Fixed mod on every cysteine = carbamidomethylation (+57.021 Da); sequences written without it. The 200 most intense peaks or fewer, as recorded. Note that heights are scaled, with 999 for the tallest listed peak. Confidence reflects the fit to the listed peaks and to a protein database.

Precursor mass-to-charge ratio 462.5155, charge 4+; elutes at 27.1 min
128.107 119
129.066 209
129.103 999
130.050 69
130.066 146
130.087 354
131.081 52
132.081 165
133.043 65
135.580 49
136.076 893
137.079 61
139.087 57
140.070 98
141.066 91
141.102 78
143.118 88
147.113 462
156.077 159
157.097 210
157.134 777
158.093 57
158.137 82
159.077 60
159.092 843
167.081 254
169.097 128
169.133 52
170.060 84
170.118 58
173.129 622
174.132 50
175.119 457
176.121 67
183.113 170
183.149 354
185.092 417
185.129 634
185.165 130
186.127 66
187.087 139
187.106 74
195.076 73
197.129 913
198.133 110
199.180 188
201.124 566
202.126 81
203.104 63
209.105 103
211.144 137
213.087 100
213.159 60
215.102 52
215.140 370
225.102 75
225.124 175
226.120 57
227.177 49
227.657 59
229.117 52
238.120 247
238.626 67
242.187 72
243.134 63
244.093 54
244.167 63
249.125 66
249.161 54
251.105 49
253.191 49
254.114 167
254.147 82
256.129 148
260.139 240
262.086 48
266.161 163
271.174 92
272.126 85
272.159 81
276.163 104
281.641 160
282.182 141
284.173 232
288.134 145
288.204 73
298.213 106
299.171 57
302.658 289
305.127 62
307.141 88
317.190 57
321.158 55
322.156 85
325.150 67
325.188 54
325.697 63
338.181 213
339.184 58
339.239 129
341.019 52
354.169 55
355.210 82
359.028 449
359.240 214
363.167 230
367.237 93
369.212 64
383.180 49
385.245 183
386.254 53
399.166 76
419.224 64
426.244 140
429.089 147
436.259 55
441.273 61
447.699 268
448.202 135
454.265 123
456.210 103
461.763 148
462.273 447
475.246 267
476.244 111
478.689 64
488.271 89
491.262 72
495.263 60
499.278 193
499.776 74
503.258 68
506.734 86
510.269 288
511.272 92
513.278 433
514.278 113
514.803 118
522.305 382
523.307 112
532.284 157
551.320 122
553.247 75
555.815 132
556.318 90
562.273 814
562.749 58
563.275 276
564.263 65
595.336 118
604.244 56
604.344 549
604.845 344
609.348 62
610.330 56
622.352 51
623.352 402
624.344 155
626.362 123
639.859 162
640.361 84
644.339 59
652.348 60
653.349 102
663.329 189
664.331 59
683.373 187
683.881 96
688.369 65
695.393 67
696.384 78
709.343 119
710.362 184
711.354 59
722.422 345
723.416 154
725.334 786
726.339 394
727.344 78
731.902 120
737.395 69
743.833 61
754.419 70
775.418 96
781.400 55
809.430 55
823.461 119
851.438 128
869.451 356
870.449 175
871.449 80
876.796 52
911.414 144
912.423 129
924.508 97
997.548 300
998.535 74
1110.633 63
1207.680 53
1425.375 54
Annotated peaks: 147.113 -> y1 | 284.173 -> y2 | 355.210 -> y3 | 426.244 -> y4 | 513.278 -> y5 | 626.362 -> y6 | 754.419 -> y7 | 869.451 -> y8 | 997.548 -> y9 | 499.278 -> y9^2 | 1110.633 -> y10 | 555.815 -> y10^2 | 1207.680 -> y11 | 604.344 -> y11^2 | 639.859 -> y12^2 | 683.373 -> y13^2 | 731.902 -> y14^2 | 488.271 -> y14^3 | 775.418 -> y15^2 | 185.129 -> b2 | 298.213 -> b3 | 385.245 -> b4 | 129.103 -> y1-H2O | 130.087 -> y1-NH3 | 266.161 -> y2-H2O | 338.181 -> y3-NH3 | 495.263 -> y5-H2O | 609.348 -> y6-NH3 | 737.395 -> y7-NH3 | 851.438 -> y8-H2O | 595.336 -> y11-H2O^2 | 823.461 -> y16-NH3^2 | 367.237 -> b4-H2O | 551.320 -> b6-H2O | 622.352 -> b7-H2O | 157.134 -> a2 | 238.120 -> PSA-H2O internal | 254.114 -> SPS-H2O internal | 256.129 -> PSA internal | 272.126 -> SPS internal | 272.159 -> ALS internal | 282.182 -> APL internal | 339.239 -> PLK internal | 369.212 -> ALSP internal | 454.265 -> PLKD internal | 158.137 -> a2+i | 339.184 -> y3-NH3+i | 499.776 -> y9^2+i | 514.278 -> y5+i | 556.318 -> y10^2+i | 604.845 -> y11^2+i | 640.361 -> y12^2+i | 870.449 -> y8+i | 871.449 -> y8+2i
Suggested sequence: IALSPSAPLKDQLSAAHK
Assignment confidence: 99%
Precursor mass error: +0.9 ppm
Matched intensity: 32%
Cleavages seen: 16 of 17
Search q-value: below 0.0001
Species: Echinococcus multilocularis
Order not shown by the fragments: I1-A2

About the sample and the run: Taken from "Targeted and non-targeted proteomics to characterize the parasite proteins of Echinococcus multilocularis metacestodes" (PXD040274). Organism(s): Echinococcus multilocularis. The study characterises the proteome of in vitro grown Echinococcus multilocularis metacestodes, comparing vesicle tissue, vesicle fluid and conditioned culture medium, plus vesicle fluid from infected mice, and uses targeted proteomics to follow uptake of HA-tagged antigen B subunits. Sample details: material: metacestode vesicle tissue; method: nanoLC C18, Q Exactive, data-dependent label-free. Enzyme: trypsin. The experiment used HCD for fragmentation.